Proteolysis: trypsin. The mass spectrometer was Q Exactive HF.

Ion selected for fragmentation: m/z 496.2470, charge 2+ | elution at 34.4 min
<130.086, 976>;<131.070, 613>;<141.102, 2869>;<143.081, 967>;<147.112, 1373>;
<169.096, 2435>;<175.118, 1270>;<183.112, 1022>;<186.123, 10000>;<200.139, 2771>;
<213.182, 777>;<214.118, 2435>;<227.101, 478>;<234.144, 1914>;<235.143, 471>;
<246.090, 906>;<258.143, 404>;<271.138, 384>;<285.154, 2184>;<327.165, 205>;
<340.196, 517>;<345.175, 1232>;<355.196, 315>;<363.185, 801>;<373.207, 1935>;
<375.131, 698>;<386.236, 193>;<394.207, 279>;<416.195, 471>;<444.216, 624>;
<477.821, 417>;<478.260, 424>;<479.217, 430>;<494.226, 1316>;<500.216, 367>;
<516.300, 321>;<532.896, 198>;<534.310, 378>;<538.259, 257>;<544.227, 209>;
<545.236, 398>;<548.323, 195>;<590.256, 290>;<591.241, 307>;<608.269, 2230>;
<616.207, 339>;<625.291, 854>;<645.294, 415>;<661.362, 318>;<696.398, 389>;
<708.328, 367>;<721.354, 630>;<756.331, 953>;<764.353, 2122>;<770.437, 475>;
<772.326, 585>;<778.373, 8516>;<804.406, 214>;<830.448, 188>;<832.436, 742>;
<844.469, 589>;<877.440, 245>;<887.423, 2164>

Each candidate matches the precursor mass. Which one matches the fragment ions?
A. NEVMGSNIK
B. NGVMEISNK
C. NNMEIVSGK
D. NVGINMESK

Answer: D (NVGINMESK). Ion matches (b and y): 2 for A, 4 for B, 2 for C and 10 for D.

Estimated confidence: confident
Matched peaks:
130.09	y1-NH3
147.11	y1
186.12	a2
214.12	b2
234.14	y2
246.09	internal NM
271.14	b3
285.15	internal GIN
345.18	y3-H2O
363.19	y3
375.13	internal NME
416.20	internal GINM
494.23	y4
590.26	y5-H2O
591.24	y5-NH3
608.27	y5
721.35	y6
778.37	y7
877.44	y8